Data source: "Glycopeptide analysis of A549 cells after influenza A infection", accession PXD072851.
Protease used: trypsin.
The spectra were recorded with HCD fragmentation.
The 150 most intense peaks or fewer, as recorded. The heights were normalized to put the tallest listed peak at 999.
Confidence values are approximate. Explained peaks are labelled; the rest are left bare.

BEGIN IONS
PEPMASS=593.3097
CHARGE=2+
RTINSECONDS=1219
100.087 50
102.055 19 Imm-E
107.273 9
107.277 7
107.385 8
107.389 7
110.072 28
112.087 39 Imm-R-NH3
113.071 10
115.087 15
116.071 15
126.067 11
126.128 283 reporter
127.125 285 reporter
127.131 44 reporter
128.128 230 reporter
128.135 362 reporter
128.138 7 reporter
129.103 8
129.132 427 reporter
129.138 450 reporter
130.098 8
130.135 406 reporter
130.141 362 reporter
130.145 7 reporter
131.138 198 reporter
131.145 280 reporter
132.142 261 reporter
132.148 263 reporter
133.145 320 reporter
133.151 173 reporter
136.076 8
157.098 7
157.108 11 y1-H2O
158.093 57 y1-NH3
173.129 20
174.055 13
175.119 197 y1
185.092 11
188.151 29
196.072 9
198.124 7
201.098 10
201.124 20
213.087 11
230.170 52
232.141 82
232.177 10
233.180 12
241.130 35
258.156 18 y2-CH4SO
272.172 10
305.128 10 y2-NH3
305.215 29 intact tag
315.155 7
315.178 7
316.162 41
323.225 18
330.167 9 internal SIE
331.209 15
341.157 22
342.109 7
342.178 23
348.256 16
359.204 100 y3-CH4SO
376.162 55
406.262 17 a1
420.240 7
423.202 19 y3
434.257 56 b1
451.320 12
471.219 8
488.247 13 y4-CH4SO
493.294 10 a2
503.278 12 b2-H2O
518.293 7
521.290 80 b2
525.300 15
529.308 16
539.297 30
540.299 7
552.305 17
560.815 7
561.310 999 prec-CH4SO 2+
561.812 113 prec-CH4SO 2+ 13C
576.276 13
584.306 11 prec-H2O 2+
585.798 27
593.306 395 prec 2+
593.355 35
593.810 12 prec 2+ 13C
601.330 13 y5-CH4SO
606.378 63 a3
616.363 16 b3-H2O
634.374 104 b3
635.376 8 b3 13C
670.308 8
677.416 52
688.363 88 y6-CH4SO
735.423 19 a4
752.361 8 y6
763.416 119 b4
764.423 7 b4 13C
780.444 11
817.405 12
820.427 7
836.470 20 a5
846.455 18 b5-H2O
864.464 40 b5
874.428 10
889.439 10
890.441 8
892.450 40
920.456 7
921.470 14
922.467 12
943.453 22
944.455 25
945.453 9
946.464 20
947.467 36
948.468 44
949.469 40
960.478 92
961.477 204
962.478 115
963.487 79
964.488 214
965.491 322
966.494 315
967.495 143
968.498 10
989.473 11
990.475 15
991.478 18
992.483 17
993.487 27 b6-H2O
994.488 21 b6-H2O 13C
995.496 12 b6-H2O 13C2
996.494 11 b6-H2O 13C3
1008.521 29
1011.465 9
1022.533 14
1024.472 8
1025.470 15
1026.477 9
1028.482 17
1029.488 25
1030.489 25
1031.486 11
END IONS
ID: (+304.21)-ESIETM(+15.99)R
Probability: 99%
Modified residues: a TMTpro tag on the N-terminus and oxidation on M6 | Monoisotopic mass: 1184.6032 Da | Precursor error: +1.4 ppm | Bonds covered: 6 of 6 | From protein: Transmembrane emp24 domain-containing protein 1 (TMED1, Q13445) | Protein's organism: Homo sapiens